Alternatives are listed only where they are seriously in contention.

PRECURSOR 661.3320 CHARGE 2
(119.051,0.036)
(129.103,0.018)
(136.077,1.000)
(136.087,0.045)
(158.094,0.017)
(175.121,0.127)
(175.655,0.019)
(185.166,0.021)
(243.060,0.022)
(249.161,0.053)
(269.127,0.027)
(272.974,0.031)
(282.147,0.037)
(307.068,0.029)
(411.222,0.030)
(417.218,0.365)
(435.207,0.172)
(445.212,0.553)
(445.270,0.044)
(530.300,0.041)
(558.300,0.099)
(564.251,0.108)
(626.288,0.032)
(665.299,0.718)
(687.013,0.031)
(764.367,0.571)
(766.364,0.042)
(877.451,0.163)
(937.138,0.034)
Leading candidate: [Gln->pyro-Glu]-QGLYLVTEMER (secure)
Modifications: cyclisation to pyroglutamate on the N-terminus
Formula: C58H92N14O19S
Precursor mass error: +8.4 ppm
Bonds covered: 7 of 10
Source protein: NBAS subunit of NRZ tethering complex (NBAS, A2RRP1)
Position in protein: 491-501
Protein's organism: Homo sapiens
Peak annotations: 136.08 [imm. Y], 665.30 [y5], 764.37 [y6], 445.21 [b4], 417.22 [a4], 435.21 [y3], 877.45 [y7], 175.12 [y1], 564.25 [y4], 558.30 [b5], 530.30 [a5], 282.15 [b3], 158.09 [y1-NH3]

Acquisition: Organism: Homo sapiens. Protease used: trypsin. The experiment used HCD for fragmentation.